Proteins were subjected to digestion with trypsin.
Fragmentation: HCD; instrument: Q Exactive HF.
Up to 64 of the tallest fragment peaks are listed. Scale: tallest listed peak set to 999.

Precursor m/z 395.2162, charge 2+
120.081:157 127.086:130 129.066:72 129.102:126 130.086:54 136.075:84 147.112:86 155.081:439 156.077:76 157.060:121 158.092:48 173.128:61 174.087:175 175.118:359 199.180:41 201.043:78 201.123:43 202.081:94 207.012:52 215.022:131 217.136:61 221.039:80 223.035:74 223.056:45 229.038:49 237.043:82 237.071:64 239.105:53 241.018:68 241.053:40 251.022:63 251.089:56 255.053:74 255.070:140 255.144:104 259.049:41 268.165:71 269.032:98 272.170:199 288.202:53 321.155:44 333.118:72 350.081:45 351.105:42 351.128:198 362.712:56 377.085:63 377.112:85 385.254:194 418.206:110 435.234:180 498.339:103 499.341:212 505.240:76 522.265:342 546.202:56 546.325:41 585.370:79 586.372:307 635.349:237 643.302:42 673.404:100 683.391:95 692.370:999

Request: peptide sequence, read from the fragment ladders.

Converting the precursor at m/z 395.2162 (2+) to neutral mass gives 788.418 Da.

y ions in order from the C-terminus, measured from water plus a proton (19.018):
y1 175.118: +156.100 = R
y3 435.234: +260.116 = perhaps L/I + M(+15.99), or P + Y (order unknown)
y4 522.265: +87.031 = S
y5 635.349: +113.084 = L/I
y6 692.370: +57.021 = G
From the last y ion to the intact peptide (MH+): 97.06 = P

We read the b series from the N-terminus, starting from a proton (1.007):
b2 155.081: +154.074 = perhaps G + P (order unknown)
b3 268.165: +113.084 = L/I

Together the steps give PGLS<260.116>R, with each open stretch written as its mass. Leu and Ile weigh the same, so both are written L.

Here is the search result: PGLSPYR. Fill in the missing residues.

260.116 Da is PY, whose residues add up to 260.116.
Its calculated mass is 788.418 Da, and the precursor gives 788.418.

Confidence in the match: confident
Fragment annotation: 692.37 [y(6)], 155.08 [b(2)], 175.12 [y(1)], 522.27 [y(4)], 635.35 [y(5)], 435.23 [y(3)], 127.09 [a(2)], 418.21 [y(3)-17], 136.08 [immonium Y], 505.24 [y(4)-17], 268.17 [b(3)], 173.13 [LS-28 internal], 158.09 [y(1)-17], 321.16 [y(2)-17], 201.12 [LS internal]